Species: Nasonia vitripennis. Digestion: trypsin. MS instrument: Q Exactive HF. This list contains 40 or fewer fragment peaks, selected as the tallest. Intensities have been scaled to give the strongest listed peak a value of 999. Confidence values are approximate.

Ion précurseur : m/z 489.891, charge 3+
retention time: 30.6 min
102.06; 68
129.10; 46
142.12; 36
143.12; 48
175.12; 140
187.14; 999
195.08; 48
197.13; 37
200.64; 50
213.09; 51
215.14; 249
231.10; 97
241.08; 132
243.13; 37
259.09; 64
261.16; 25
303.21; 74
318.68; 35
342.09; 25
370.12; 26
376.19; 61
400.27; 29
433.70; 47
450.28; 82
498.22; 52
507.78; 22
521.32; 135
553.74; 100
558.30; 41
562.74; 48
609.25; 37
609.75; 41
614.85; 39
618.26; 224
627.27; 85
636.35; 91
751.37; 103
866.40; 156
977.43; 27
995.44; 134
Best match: TLEEEDDDAFKR, confident, 99%
Elemental formula: C61H94N16O26 | Theoretical neutral mass: 1466.6525 Da | Explained intensity: 86% | Taxon: Nasonia vitripennis | Observed mass: 1466.651 Da | Order taken from the database: T1-L2
Annotation:
m/z 187.14: a2
m/z 215.14: b2
m/z 618.26: y10-H2O 2+
m/z 866.40: y7
m/z 175.12: y1
m/z 521.32: y4
m/z 995.44: y8
m/z 241.08: int EE-H2O
m/z 751.37: y6
m/z 553.74: y9-H2O 2+
m/z 231.10: int EE-CO
m/z 636.35: y5
m/z 627.27: y10 2+
m/z 450.28: y3
m/z 303.21: y2
m/z 102.06: imm(E)
m/z 259.09: int EE
m/z 376.19: y6 2+
m/z 498.22: y8 2+
m/z 562.74: y9 2+
m/z 433.70: y7 2+
m/z 243.13: int LE
m/z 197.13: b2-H2O
m/z 318.68: y5 2+
m/z 977.43: y8-H2O
m/z 261.16: y4 2+